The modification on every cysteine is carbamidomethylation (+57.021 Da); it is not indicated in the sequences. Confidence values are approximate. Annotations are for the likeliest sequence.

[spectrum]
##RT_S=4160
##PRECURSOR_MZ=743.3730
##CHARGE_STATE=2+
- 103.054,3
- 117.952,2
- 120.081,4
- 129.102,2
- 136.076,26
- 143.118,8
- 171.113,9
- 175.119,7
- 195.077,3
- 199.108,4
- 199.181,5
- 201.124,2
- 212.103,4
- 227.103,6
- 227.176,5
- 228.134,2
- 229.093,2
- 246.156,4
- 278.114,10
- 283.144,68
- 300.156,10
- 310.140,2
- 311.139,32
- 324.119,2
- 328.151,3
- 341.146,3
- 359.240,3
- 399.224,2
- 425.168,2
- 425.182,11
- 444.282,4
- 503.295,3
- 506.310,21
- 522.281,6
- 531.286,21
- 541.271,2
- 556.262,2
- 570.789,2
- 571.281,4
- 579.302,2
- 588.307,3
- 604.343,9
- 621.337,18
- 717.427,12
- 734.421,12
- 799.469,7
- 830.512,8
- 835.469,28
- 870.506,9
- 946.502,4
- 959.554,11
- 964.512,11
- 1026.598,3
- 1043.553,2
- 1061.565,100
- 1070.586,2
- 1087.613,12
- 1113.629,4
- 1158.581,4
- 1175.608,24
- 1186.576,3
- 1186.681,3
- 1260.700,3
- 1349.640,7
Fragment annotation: 175.119 y1, 246.156 y2, 359.240 y3, 506.310 y4, 621.337 y5, 734.421 y6, 835.469 y7, 964.512 y8, 1061.565 y9, 531.286 y9++, 1175.608 y10, 588.307 y10++, 311.139 b2, 425.182 b3, 946.502 y8-H2O, 1043.553 y9-H2O, 522.281 y9-H2O++, 1158.581 y10-NH3, 579.302 y10-H2O++, 283.144 a2, 199.108 int(PE-CO), 212.103 int(NP), 227.103 int(PE), 278.114 int(YN), 310.140 int(PET-H2O), 328.151 int(PET), 341.146 int(NPE), 556.262 int(PETLD), 120.081 immonium F, 136.076 immonium Y
Proposed peptide: FYNPETLDFLAR
How sure: 99%
Lower-ranked matches: none
PTMs: none
Monoisotopic mass: 1484.7300 Da
Mass error: +1.0 ppm
Matched intensity: 73%
Backbone bonds with an ion: 10 of 11
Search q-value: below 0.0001
Source protein: FeS oxidoreductase (SMUL_2100, A0AA86AM59)
Position in protein: 742-753
Organism: Sulfurospirillum multivorans
Precursor neutral mass: 1484.731 Da
Residues the ladder does not order: F1-Y2
Another precursor seems to contribute: GIEVQEIITTLNR (2+, m/z 743.42): 171.113 b2, 300.156 b3, 399.224 b4, 503.295 y4, 604.343 y5, 717.427 y6, 830.512 y7, 959.554 y8, 1087.613 y9, 1186.681 y10

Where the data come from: The study's record names Sulfurospirillum multivorans and Sulfurospirillum cavolei NBRC 109482. Sample details: material: cells; extract: crude extract, short SDS gel cleanup. Proteins were digested with trypsin. Acquisition details: instrument Orbitrap Fusion, fragmentation HCD.